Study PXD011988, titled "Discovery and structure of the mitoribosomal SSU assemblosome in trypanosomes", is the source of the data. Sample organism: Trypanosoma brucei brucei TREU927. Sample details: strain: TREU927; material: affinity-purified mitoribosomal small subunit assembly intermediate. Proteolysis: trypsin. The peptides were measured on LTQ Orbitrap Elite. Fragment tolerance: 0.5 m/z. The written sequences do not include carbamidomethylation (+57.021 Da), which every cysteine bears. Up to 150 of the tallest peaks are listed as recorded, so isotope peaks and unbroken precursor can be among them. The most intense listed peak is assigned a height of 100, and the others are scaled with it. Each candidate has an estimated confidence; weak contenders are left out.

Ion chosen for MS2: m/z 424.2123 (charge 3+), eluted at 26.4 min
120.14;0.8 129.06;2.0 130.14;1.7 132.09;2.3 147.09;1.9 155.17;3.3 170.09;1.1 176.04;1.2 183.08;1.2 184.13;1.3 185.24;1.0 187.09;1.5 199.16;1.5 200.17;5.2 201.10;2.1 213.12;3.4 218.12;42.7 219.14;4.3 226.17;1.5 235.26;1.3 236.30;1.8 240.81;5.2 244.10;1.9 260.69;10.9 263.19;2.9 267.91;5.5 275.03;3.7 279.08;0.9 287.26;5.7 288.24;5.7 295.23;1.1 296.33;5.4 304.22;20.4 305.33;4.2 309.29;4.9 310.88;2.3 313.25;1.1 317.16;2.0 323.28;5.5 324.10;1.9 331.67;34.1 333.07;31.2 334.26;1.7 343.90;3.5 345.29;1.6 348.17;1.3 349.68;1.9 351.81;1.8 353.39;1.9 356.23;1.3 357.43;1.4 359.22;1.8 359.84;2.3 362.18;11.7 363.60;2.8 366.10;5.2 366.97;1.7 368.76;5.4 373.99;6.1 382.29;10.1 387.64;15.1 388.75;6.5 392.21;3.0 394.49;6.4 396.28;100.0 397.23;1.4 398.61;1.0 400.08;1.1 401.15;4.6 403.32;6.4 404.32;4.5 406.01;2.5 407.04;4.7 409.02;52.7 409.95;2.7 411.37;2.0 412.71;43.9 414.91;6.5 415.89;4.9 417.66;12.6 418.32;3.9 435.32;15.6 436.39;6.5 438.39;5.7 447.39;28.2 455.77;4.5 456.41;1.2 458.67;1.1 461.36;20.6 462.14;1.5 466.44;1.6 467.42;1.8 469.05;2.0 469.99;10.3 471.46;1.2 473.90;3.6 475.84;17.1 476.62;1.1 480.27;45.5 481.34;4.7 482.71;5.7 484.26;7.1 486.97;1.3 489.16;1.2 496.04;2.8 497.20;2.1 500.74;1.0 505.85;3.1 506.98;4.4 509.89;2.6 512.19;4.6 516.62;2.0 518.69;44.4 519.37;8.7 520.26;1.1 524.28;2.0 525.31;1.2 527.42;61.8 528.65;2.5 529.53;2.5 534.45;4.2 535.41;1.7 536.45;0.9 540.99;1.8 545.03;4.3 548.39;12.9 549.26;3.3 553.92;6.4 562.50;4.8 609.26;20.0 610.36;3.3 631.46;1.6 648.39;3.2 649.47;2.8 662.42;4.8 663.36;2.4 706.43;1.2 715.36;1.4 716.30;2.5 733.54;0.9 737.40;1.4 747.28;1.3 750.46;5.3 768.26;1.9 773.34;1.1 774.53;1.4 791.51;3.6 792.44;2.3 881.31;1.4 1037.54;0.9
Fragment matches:
218.12,y2
333.07,y3
480.27,y4
609.26,y5
362.18,y6^2
484.26,y8^2
304.22,b2
401.15,b3
548.39,b4
662.42,b5
331.67,b5^2
396.28,b6^2
469.99,b7^2
527.42,b8^2
129.06,y1-18
200.17,y2-18
387.64,b6-17^2 or b6-18^2
518.69,b8-18^2 or b8-17^2
481.34,y4 M+1
549.26,b4 M+1
610.36,y5 M+1
663.36,b5 M+1
Best candidate: FRPFNEFDAK
Confidence: 0.99
Modifications: none
Chemical formula: C60H83N15O16
Mass error: +0.7 ppm
Backbone bonds with an ion: 7 of 9
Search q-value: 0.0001
Precursor neutral mass: 1269.615 Da
Order not fixed by the main ion series: F1-R2, A9-K10